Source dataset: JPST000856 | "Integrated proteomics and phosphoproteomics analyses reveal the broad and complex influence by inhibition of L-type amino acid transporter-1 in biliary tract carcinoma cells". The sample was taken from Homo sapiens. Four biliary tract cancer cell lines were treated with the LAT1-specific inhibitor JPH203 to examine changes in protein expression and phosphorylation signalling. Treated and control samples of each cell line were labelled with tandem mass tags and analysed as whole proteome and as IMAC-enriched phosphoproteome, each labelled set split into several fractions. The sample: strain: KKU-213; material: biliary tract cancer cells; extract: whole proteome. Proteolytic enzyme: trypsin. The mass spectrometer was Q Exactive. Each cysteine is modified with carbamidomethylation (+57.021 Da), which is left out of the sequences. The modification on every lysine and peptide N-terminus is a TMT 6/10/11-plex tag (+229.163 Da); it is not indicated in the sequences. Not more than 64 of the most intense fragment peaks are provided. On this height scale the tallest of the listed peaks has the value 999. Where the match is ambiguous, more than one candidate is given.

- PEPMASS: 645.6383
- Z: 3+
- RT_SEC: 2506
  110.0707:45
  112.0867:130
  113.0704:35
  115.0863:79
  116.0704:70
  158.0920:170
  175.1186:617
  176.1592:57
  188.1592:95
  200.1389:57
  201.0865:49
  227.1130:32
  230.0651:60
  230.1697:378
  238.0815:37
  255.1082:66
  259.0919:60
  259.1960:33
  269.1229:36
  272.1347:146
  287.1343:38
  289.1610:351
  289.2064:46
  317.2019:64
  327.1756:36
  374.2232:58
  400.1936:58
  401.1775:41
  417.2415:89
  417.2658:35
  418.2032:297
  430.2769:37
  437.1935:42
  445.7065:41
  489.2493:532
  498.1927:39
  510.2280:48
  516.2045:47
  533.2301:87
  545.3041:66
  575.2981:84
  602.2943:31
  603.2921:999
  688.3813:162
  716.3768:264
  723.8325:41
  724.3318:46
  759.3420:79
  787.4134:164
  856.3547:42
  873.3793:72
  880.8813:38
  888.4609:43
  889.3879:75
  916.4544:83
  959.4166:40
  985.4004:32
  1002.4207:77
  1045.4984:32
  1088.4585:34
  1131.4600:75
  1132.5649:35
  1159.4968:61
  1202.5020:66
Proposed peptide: SGDNLAEENSRDENR
Reliability: 99%
Elemental formula: C72[13C]4H124N25[15N]O33
Matched intensity: 78%
From protein: Oxysterol-binding protein-related protein 3 (OSBPL3, Q9H4L5)
Species: Homo sapiens
Marked peaks: 112.0867: immonium R-NH3, 158.0920: y1-NH3, 175.1186: y1, 201.0865: int(AE), 230.1697: tag ion, 259.0919: int(EE), 272.1347: y2-NH3, 289.1610: y2, 289.2064: a1, 317.2019: b1, 374.2232: b2, 400.1936: y3-H2O, 401.1775: y3-NH3, 418.2032: y3, 437.1935: y7-NH3++, 445.7065: y7++, 489.2493: b3, 510.2280: y8++, 516.2045: y4-NH3, 533.2301: y4, 575.2981: a4, 603.2921: b4, 688.3813: a5, 716.3768: b5, 723.8325: y12++, 724.3318: y12++ isotope, 787.4134: b6, 873.3793: y7-NH3, 888.4609: a7, 916.4544: b7, 1002.4207: y8-NH3, 1045.4984: b8, 1131.4600: y9-NH3, 1202.5020: y10-NH3